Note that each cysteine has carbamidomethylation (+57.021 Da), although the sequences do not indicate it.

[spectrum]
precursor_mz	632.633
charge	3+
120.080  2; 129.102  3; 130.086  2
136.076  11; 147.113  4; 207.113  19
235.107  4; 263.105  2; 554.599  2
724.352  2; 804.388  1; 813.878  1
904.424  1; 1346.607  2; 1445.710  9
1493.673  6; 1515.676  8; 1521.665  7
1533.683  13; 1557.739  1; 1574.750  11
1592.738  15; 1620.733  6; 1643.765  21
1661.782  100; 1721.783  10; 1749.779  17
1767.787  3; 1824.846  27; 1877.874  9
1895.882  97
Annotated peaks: 147.113: y1; 1574.750: y15; 1661.782: y16; 554.599: y16+++; 1824.846: y17; 235.107: b2; 1521.665: b15; 1620.733: b16; 1749.779: b17; 129.102: y1-H2O; 130.086: y1-NH3; 1643.765: y16-H2O; 207.113: a2; 1493.673: a15; 1592.738: a16; 1721.783: a17; 1895.882: p; 120.080: imm. F; 136.076: imm. Y
Assignment: AYSEALAAFGNGALFVEK plus a calcium ion in place of two protons (+37.947 Da), site not determined
Chance of being right: 40%
Alternative assignments: none

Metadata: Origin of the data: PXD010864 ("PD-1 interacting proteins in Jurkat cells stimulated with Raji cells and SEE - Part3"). The analysed material came from Homo sapiens. Recorded for this sample: strain: Jurkat T cells with Raji B cells; material: cell lysate; extract: Strep-Tactin affinity purification of PD-1 complexes. Cleavage enzyme: trypsin. Acquisition was done on Orbitrap Fusion Lumos. The software merged each recognised isotope cluster into one peak at charge 1.